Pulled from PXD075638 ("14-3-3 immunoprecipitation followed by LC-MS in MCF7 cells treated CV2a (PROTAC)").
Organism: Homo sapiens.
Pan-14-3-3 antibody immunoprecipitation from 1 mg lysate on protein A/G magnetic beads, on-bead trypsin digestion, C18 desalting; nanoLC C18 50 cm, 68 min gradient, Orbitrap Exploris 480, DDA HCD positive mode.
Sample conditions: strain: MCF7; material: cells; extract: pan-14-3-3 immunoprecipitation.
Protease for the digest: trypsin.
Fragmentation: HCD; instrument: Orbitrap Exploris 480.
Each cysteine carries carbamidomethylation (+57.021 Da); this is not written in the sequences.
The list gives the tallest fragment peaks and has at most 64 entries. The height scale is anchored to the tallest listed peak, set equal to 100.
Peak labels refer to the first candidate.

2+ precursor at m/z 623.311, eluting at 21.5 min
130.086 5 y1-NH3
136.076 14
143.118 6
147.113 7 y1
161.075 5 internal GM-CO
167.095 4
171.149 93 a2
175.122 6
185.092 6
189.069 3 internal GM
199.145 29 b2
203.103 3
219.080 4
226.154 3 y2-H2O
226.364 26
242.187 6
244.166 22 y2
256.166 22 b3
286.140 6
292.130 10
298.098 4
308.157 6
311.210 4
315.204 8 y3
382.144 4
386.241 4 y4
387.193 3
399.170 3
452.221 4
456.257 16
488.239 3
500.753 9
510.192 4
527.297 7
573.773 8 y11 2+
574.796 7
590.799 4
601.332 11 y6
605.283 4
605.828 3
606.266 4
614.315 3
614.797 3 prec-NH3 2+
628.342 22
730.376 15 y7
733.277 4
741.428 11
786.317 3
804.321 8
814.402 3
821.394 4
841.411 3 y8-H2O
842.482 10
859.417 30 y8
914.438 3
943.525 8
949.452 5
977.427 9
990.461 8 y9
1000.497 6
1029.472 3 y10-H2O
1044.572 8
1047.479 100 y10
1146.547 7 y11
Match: VVGMEESQAAPK (prob. 99%)
Formula: C52H88N14O19S | Explained intensity: 58% | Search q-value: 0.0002 | Taxon: Homo sapiens | Measured neutral mass: 1244.607 Da